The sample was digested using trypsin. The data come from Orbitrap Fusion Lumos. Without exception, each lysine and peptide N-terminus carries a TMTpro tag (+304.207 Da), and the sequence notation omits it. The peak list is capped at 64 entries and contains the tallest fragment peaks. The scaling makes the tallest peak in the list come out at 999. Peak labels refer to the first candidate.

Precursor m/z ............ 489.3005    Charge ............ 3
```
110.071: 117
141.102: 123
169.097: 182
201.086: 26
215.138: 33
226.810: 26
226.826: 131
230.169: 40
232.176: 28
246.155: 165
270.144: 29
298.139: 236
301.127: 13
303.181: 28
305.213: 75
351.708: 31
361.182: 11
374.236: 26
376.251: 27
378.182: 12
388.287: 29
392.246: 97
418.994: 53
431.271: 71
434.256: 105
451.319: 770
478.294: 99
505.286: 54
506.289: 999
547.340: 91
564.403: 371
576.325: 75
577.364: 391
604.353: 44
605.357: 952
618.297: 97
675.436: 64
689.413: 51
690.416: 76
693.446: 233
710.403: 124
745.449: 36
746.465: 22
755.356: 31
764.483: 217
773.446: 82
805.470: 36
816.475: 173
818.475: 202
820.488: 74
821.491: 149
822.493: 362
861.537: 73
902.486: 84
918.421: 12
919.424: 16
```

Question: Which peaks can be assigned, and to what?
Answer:
451.319	y1
564.403	y2
693.446	y3
764.483	y4
861.537	y5
431.271	y5++
392.246	b1
506.289	b2
605.357	b3
773.446	b5
902.486	b6
675.436	y3-H2O
746.465	y4-H2O
374.236	y4-NH3++
478.294	a2
577.364	a3
745.449	a5
141.102	int. PA-CO
169.097	int. PA
201.086	int. AE
298.139	int. PAE
305.213	tag ion

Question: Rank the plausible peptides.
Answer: SNVPAELK - almost certain
Looks chimeric with: EIYHAWDAR (3+, m/z 488.92): y2 246.155, y3 361.182, b2 547.340, y5 618.297, b3 710.403, y6 755.356, y7 918.421